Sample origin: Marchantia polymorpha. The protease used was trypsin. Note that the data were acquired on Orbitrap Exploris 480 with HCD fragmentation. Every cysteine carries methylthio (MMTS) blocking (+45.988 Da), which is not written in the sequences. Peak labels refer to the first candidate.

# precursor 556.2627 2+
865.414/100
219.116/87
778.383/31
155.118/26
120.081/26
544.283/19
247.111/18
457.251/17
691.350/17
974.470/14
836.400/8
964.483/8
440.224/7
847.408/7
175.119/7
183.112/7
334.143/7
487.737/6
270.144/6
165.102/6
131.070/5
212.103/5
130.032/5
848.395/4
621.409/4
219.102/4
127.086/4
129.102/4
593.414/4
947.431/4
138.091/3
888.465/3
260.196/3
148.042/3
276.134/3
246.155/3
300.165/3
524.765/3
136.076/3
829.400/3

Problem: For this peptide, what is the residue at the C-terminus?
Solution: R, that is, arginine.

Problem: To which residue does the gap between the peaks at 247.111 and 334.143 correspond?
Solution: Spacing 87.032 -> serine (S), residue mass 87.032.

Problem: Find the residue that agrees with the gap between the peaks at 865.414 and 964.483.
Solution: Here the gap is 99.069, a match for valine (V) with its residue mass of 99.068.

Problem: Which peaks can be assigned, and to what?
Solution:
120.081 immonium F
175.119 y1
183.112 b2-CH4SO
212.103 internal PN
219.116 a2
246.155 y2
247.111 b2
270.144 b3-CH4SO
334.143 b3
440.224 y4-NH3
457.251 y4
544.283 y5
691.350 y6
778.383 y7
847.408 y8-H2O
848.395 y8-NH3
865.414 y8
964.483 y9

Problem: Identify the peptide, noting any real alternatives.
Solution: {"M[Oxidation]VSSFSPNAR": "near certain, 99%"}